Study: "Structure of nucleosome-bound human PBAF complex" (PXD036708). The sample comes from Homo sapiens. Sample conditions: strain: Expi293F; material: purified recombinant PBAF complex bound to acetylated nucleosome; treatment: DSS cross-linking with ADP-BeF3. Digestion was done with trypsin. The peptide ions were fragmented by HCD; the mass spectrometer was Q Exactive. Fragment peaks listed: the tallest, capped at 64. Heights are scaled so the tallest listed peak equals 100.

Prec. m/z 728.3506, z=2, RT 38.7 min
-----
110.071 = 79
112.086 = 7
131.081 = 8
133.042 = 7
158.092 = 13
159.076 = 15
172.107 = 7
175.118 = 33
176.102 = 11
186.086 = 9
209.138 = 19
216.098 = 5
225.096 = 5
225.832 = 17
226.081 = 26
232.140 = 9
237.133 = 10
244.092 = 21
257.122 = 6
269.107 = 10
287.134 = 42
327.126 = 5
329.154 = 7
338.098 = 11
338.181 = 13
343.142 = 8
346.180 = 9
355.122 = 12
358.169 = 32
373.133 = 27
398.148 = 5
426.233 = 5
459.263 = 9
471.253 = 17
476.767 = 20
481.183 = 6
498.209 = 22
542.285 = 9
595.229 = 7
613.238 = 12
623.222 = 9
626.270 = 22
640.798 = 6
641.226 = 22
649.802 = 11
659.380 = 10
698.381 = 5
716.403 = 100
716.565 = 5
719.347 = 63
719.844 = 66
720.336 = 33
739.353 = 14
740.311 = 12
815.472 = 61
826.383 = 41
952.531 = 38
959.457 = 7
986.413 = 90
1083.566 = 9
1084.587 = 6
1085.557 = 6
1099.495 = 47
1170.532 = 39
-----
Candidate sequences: {"ENEMHVGSLLNGR": "99%"}
Chemical formula: C59H98N20O21S | Share of listed intensity explained: 56% | Bond coverage: 10 of 12 | Observed mass: 1454.687 Da | Order taken from the database: E1-N2, S8-L9
Peaks accounted for:
-----
110.071 = 79 "Imm-H"
112.086 = 7 "Imm-R-NH3"
131.081 = 8 "none"
133.042 = 7 "none"
158.092 = 13 "y1-NH3"
159.076 = 15 "none"
172.107 = 7 "none"
175.118 = 33 "y1"
176.102 = 11 "none"
186.086 = 9 "none"
209.138 = 19 "int HV-CO"
216.098 = 5 "a2"
225.096 = 5 "none"
225.832 = 17 "none"
226.081 = 26 "b2-H2O"
232.140 = 9 "y2"
237.133 = 10 "int HV"
244.092 = 21 "b2"
257.122 = 6 "none"
269.107 = 10 "int MH"
287.134 = 42 "none"
327.126 = 5 "none"
329.154 = 7 "y3-NH3"
338.098 = 11 "none"
338.181 = 13 "none"
343.142 = 8 "none"
346.180 = 9 "y3"
355.122 = 12 "b3-H2O"
358.169 = 32 "none"
373.133 = 27 "b3"
398.148 = 5 "int EMH"
426.233 = 5 "none"
459.263 = 9 "y4"
471.253 = 17 "none"
476.767 = 20 "y9++"
481.183 = 6 "none"
498.209 = 22 "none"
542.285 = 9 "y10++"
595.229 = 7 "none"
613.238 = 12 "a5"
623.222 = 9 "b5-H2O"
626.270 = 22 "none"
640.798 = 6 "none"
641.226 = 22 "b5"
649.802 = 11 "none"
659.380 = 10 "y6"
698.381 = 5 "y7-H2O"
716.403 = 100 "y7"
716.565 = 5 "none"
719.347 = 63 "precursor-H2O++"
719.844 = 66 "precursor-NH3++"
720.336 = 33 "none"
739.353 = 14 "none"
740.311 = 12 "b6"
815.472 = 61 "y8"
826.383 = 41 "none"
952.531 = 38 "y9"
959.457 = 7 "none"
986.413 = 90 "none"
1083.566 = 9 "y10"
1084.587 = 6 "none"
1085.557 = 6 "none"
1099.495 = 47 "none"
1170.532 = 39 "none"
-----
Apparently also in the isolation window: TGQALC[Carbamidomethyl]SLQC[Carbamidomethyl]YR/2 at m/z 728.83, with 159.076 b2 | 287.134 b3 | 338.181 y2 | 358.169 b4 | 471.253 b5 | 498.209 y3 | 626.270 y4 | 739.353 y5 | 826.383 y6 | 959.457 b9 | 986.413 y7 | 1099.495 y8 | 1170.532 y9